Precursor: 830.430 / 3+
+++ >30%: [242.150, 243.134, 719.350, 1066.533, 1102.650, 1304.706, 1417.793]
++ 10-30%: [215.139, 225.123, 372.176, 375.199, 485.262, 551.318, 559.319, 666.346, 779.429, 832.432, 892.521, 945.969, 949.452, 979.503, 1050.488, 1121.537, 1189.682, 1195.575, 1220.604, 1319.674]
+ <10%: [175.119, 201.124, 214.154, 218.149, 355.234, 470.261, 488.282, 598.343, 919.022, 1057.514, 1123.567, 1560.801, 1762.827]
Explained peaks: y2 +AK at 218.149; y8 at 949.452; y10 +AT at 1121.537; y11 +V at 1220.604; y12 +V at 1319.674; b2 +LS at 201.124; b11 at 1057.514
Top candidate: LSNGETVEVGAIVVATGFQHFDAK
Confidence: 90%
Other candidates: n/a
Modifications: none
Molecular formula: C111H173N29O36
Cleavages seen: 7 of 23
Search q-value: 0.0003
Protein: Heterodisulfide reductase subunit A (hdrA, O66715)
Taxon: Aquifex aeolicus
Order not shown by the fragments: L1-S2, N3-A11, A15-T16, G17-D22, A23-K24
Another precursor seems to contribute: IEELIKPLNNEESFLC[Carbamidomethyl]AIAER [z=3] - y1 at 175.119; b2 at 243.134; b3 at 372.176; y3 at 375.199; b4 at 485.262; y4 at 488.282; y5 at 559.319; b5 at 598.343; y6 at 719.350; y7 at 832.432; y8 at 979.503; y9 at 1066.533; y10 at 1195.575

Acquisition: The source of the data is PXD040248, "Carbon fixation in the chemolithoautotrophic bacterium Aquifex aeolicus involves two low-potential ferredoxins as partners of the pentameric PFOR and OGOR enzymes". The sample originates from Aquifex aeolicus. Experimental condition: strain: VF5; material: cells; medium: SME mineral medium with H2/CO2 and thiosulfate; time: late exponential phase; extract: soluble fraction. The proteins underwent trypsin digestion. Which instrument and fragmentation? Q Exactive and HCD.